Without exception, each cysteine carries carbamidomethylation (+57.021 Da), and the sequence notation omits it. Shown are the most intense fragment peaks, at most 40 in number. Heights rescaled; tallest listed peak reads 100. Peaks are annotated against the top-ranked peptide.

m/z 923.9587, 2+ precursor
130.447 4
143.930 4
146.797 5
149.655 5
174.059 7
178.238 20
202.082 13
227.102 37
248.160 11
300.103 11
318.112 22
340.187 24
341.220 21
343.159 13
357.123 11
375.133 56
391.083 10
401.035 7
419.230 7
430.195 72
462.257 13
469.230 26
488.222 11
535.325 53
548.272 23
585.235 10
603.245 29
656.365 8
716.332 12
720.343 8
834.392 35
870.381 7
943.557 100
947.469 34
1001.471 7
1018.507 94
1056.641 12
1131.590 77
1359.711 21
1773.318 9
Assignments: 248.16: y2 +TK, 462.26: y4 +DV, 720.34: y6 +EE, 834.39: y7 +N, 947.47: y8 +L, 1018.51: y9 +A, 1131.59: y10 +L, 1359.71: y12 +DI, 174.06: b1 +(ac)-M, 318.11: b3 +SG, 375.13: b4 +G, 488.22: b5 +L, 603.25: b6 +D, 716.33: b7 +I, 300.10: b3-H2O, 357.12: b4-H2O, 585.24: b6-H2O, 202.08: SGG internal, 343.16: GGLD internal
Interpretation: (ac)-MSGGLDILALNEEDVTK
Assignment confidence: 0.99
Mods: acetylation on the N-terminus; Formula: C78H131N19O30S; Calculated monoisotopic mass: 1845.9030 Da; Precursor error: -0.1 ppm; Bond coverage: 12 of 16; Observed mass: 1845.903 Da; Residues the ladder does not order: S2-G3, D14-V15, T16-K17

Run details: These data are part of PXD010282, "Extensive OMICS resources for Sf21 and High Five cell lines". Species in the dataset: Spodoptera frugiperda and Trichoplusia ni. Experimental condition: strain: High Five; material: cells; extract: tryptic peptides, high pH reversed-phase prefractionated; method: MaxQuant Andromeda peak list, HCD FTMS. The protease here was trypsin. Multiply charged fragments may be listed at their singly charged m/z, since the data were charge-deconvoluted.